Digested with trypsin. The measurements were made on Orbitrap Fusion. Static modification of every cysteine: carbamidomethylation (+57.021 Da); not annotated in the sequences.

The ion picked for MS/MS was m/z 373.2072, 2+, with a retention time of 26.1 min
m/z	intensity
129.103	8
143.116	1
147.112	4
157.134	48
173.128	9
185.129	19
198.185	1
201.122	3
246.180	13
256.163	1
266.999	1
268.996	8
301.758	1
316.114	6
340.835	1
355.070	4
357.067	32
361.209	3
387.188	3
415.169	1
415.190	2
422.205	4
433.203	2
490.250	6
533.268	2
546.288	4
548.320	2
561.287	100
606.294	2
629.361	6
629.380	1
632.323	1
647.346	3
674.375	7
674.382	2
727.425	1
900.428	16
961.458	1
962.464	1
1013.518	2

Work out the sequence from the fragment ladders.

With m/z 373.2072 and charge 2+, the precursor has a neutral mass of 744.400 Da.

y ladder, starting at 19.018 for water plus a proton, read from the C-terminus:
y1 147.112: +128.094 = K
y2 246.180: +99.068 = V
y3 361.209: +115.029 = D
y4 490.250: +129.041 = E
y5 561.287: +71.037 = A
y6 674.375: +113.088 = L/I
From the last y ion up to MH+: 71.03 = A

b series (read from the N-terminus; start 1.007, a proton):
b2 185.129: +184.122 = possibly A + L/I (order not shown)
b3 256.163: +71.034 = A

Matched peptide: ALAEDVK. Calculated mass: 744.402 Da. The mass differences alone cannot distinguish L from I.

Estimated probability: 0.99
Peak labels: 129.103 (y1-H2O); 147.112 (y1); 157.134 (a2); 185.129 (b2); 246.180 (y2); 256.163 (b3); 316.114 (AED internal); 361.209 (y3); 490.250 (y4); 561.287 (y5); 674.375 (y6)